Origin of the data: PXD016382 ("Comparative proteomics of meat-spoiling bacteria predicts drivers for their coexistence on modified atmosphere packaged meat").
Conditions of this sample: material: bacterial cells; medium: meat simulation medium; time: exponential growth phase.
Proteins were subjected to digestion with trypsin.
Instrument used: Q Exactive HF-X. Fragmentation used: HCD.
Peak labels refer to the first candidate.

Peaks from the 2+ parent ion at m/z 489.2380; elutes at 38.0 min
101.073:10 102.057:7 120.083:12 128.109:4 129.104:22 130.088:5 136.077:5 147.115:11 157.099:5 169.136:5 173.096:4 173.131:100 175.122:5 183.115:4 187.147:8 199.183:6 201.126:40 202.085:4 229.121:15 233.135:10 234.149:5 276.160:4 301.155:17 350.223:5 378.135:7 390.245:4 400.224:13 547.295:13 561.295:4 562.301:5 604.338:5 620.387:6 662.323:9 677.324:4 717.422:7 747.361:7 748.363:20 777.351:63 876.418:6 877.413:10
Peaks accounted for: 147.115: y_1 +K | 301.155: y_3 +N[-17.0265]G | 400.224: y_4 +V | 547.295: y_5 +F | 662.323: y_6 +D | 777.351: y_7 +D | 876.418: y_8 +V | 201.126: b_2 +TV | 677.324: b_6 | 129.104: y_1-H2O | 130.088: y_1-NH3 | 183.115: b_2-H2O | 173.131: a_2 | 378.135: int(DDF) | 120.083: F immonium
ID: TVDDFVN[-17.0265]GK
Confidence in the match: 75%